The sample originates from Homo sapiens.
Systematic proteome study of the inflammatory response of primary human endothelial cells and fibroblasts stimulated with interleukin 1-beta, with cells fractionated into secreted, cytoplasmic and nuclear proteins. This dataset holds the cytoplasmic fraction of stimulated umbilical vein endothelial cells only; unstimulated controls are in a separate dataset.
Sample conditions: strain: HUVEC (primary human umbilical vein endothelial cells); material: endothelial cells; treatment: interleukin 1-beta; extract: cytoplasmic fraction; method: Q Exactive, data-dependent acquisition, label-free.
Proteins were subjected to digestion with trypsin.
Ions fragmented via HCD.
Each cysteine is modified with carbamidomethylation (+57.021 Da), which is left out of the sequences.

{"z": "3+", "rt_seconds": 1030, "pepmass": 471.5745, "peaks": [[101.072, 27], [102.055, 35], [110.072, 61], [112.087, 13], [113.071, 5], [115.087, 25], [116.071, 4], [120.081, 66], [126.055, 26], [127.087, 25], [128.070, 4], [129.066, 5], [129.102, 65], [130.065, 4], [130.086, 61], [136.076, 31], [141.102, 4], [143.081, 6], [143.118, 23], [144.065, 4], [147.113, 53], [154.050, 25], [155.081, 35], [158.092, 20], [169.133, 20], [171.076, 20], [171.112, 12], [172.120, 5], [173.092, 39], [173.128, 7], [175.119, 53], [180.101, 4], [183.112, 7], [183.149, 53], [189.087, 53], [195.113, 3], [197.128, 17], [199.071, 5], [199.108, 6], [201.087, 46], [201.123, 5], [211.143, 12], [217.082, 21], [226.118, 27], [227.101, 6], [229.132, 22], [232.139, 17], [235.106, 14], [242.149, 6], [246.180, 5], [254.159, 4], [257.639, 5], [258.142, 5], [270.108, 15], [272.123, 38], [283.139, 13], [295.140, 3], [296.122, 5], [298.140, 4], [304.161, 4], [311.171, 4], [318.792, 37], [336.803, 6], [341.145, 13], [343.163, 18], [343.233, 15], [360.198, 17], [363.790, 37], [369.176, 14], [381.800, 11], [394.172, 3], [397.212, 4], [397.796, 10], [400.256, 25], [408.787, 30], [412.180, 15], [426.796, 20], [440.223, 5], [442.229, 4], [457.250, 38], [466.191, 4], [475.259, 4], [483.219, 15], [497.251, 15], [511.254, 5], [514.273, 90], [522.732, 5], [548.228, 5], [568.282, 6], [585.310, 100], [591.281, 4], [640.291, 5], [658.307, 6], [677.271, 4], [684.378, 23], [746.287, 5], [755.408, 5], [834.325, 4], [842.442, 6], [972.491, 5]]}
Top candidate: AEAAVESAVAGPQGR
Confidence: high
Mods: none
Molecular formula: C58H97N19O22
Precursor error: -2.7 ppm
Cleavages seen: 13 of 14
Source protein: Sedoheptulokinase (SHPK, Q9UHJ6)
Residues: 44-58
Observed mass: 1411.702 Da
What each peak is: 585.310 y(6), 514.273 y(5), 175.119 y(1), 201.087 b(2), 173.092 a(2), 457.250 y(4), 272.123 b(3), 102.055 Imm-E, 101.072 Imm-Q, 226.118 int. AGP, 684.378 y(7), 229.132 y(4)^2+, 158.092 y(1)-17, 343.163 b(4), 360.198 y(3), 232.139 y(2), 497.251 y(5)-17, 283.139 int. GPQ, 112.087 Imm-R-17, 242.149 int. AAV, 658.307 b(7), 842.442 y(9), 568.282 y(6)-17, 440.223 y(4)-17, 258.142 int. SAV, 640.291 b(7)-18, 755.408 y(8), 257.639 y(5)^2+, 442.229 b(5)